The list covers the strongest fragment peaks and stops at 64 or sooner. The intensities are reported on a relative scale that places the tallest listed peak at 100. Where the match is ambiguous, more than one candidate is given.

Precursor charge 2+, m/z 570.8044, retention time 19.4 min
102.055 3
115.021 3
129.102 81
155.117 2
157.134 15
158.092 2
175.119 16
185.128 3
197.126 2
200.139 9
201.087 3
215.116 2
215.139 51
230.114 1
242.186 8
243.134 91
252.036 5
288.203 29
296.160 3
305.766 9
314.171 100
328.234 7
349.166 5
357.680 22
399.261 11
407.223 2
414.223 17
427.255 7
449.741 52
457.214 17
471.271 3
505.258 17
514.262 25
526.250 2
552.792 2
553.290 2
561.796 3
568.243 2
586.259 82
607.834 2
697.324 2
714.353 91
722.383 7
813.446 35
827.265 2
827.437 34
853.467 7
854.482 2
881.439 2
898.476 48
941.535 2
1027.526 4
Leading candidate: LEALKEN(-nh3)GGAR, 70%; something else, 30%
Neutral mass: 1139.594 Da
Marked peaks: y1 (175.12), y5 (457.21), y6 (586.26), y7 (714.35), y7++ (357.68), y8 (827.44), y8++ (414.22), y9 (898.48), y9++ (449.74), y10 (1027.53), y10++ (514.26), b2 (243.13), b3 (314.17), b4 (427.26), y1-NH3 (158.09), y6-H2O (568.24), y7-NH3 (697.32), y7-NH3++ (349.17), y10-H2O++ (505.26), b3-H2O (296.16), a2 (215.14), a4 (399.26), precursor-H2O++ (561.80), int AL-CO (157.13), int AL (185.13), int EA (201.09), int LK (242.19), Imm-E (102.06)

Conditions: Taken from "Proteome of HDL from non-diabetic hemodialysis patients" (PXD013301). The sample was obtained from Homo sapiens. The study characterises the protein composition of HDL particles isolated from plasma of non-diabetic hemodialysis patients and compares it with HDL from healthy potential kidney donors. Label-free quantification identifies HDL proteins that are more or less abundant in hemodialysis patients. Sample conditions: material: HDL from plasma; clinical group: hemodialysis, non-diabetic. Protease used: trypsin. MS used: Q Exactive.